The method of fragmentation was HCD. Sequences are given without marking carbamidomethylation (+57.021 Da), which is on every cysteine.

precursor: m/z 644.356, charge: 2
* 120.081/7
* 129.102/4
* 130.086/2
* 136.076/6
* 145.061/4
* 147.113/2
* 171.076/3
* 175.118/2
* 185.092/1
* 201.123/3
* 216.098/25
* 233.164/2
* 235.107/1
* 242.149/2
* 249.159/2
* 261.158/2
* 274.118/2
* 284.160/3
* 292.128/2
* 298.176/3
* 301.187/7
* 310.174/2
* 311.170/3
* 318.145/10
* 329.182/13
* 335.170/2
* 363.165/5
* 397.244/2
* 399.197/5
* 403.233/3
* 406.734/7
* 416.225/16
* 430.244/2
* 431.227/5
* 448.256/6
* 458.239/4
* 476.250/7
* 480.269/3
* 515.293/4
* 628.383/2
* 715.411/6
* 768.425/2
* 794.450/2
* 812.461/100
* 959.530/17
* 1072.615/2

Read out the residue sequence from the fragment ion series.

With a charge of 2+, the precursor at m/z 644.356 amounts to 1286.697 Da as a neutral molecule.

y series, C-terminal end first, starting from the mass of water plus a proton (19.018):
y1 175.118: +156.100 = R
y 416.225: +241.107 = a gap that this step does not resolve
y 515.293: +99.068 = V
y 628.383: +113.090 = L/I
y 715.411: +87.028 = S
y 812.461: +97.050 = P
y 959.530: +147.069 = F
y 1072.615: +113.085 = L/I
Gap between the last y ion and the whole peptide (MH+): 215.09 = perhaps N + T, or Q + S (order unknown)

b ladder from the N-terminus, baseline proton = 1.007:
b2 145.061: +144.054 = perhaps G + S (order unknown)
b3 216.098: +71.037 = A
b4 329.182: +113.084 = L/I
b5 476.250: +147.068 = F

Result: <gap 144.054>ALFPSLV<gap 241.107>R, incomplete where a mass is shown. L is written for L/I.

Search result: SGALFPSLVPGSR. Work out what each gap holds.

- SG: calculated 144.053, observed 144.054
- PGS: calculated 241.106, observed 241.107
Calculated mass 1286.698 Da; observed 1286.697 Da.

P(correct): 99%
Annotated peaks: y1 175.118, y4 416.225, y5 515.293, y6 628.383, y7 715.411, y8 812.461, y8^2 406.734, y9 959.530, y9^2 480.269, y10 1072.615, b2 145.061, b3 216.098, b4 329.182, b5 476.250, y4-NH3 399.197, y8-H2O 794.450, b4-H2O 311.170, b5-H2O 458.239, a4 301.187, a5 448.256, internal PS 185.092, internal SL 201.123, internal LF-CO 233.164, internal GAL 242.149, internal LF 261.158, internal PSL 298.176, internal PSLV 397.244, immonium F 120.081